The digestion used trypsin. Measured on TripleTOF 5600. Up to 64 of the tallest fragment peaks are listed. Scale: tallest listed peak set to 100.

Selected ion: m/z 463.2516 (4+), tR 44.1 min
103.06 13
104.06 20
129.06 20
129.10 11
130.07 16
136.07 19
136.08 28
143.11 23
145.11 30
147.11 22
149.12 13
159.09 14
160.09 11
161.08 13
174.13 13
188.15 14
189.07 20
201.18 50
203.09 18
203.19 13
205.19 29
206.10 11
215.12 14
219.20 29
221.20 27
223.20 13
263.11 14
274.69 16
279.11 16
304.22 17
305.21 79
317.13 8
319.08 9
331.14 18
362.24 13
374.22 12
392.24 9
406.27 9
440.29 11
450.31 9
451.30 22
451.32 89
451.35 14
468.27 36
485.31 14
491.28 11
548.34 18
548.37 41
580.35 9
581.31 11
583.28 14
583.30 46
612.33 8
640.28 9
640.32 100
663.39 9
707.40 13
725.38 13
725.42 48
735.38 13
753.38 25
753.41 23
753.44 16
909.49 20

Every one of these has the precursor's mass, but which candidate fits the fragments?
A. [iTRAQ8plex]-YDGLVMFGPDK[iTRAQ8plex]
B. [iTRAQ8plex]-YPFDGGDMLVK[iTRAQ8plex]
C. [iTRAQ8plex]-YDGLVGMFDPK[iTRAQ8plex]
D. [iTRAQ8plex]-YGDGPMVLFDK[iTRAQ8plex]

C
Per candidate, the matched b and y ions number 6 for A, 2 for B, 9 for C and 3 for D.

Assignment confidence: confident
Peak assignments: 104.06 -> Imm-M, 136.07 -> Imm-Y, 274.69 -> y2^2, 305.21 -> tag ion, 451.32 -> y1, 468.27 -> b1, 548.37 -> y2, 583.30 -> b2, 612.33 -> a3, 640.32 -> b3, 663.39 -> y3, 735.38 -> b4-H2O, 753.41 -> b4, 909.49 -> b6